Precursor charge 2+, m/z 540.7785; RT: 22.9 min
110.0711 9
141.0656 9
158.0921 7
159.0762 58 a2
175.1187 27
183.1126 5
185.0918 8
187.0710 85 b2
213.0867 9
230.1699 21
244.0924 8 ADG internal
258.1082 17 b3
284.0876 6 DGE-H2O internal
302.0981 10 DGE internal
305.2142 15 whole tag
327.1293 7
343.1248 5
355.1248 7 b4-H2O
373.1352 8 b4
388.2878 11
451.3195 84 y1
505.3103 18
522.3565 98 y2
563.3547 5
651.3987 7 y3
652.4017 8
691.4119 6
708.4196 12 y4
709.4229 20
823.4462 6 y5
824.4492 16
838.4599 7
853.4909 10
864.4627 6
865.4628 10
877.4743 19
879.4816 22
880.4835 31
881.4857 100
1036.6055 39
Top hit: DAADGEAK[TMTpro], probability 0.99
Molecular formula: C38[13C]7H74N10[15N]2O18
Calculated monoisotopic mass: 1079.5420 Da
Bonds covered: 6 of 7
Source protein: Brain acid soluble protein 1 (Basp1, Q91XV3)
Protein's organism: Mus musculus
Neutral mass: 1079.542 Da
Stretches of unproven order: D1-A2

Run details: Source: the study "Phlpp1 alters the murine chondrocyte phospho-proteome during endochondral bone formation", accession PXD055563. The sample is from Mus musculus. Sample details: material: chondrocytes; extract: total protein (unenriched); fraction: 01. Digested with trypsin. For these measurements the instrument was Orbitrap Fusion Lumos.